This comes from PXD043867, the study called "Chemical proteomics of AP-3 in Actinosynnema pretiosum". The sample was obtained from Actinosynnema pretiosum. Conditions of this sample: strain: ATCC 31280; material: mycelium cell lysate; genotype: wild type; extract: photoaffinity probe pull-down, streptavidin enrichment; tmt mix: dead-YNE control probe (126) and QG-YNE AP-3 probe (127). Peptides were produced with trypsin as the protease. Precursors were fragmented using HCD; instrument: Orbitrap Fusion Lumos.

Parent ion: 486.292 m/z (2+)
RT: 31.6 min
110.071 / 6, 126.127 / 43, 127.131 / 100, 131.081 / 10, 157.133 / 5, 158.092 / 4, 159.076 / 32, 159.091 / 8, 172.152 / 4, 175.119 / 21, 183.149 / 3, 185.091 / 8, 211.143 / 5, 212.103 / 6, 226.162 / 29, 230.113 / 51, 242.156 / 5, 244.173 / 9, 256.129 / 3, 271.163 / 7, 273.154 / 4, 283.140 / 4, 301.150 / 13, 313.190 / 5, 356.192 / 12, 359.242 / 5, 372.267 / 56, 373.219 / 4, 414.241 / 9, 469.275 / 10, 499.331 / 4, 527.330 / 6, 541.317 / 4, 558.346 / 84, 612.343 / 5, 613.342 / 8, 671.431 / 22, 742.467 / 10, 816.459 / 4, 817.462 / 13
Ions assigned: y1 +R at 175.119, y5 at 558.346, y6 +L at 671.431, y7 +A at 742.467, b2 +GT at 159.076, b3 +A at 230.113, b4 +A at 301.150, y1-NH3 at 158.092, y5-NH3 at 541.317, y5-NH3²⁺ at 271.163, b3-H2O at 212.103, b4-H2O at 283.140, a2 at 131.081, a4 at 273.154
Call: GTAALLGGRR
Certainty: 0.99
Not ruled out: -
PTMs: none
Formula: C40H74N16O12
Share of listed intensity explained: 42%
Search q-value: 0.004
Source protein: Lycopene cyclase domain-containing protein (KCV87_01250, A0AA45L7Q9)
Protein positions: 99-108
Species: Actinosynnema pretiosum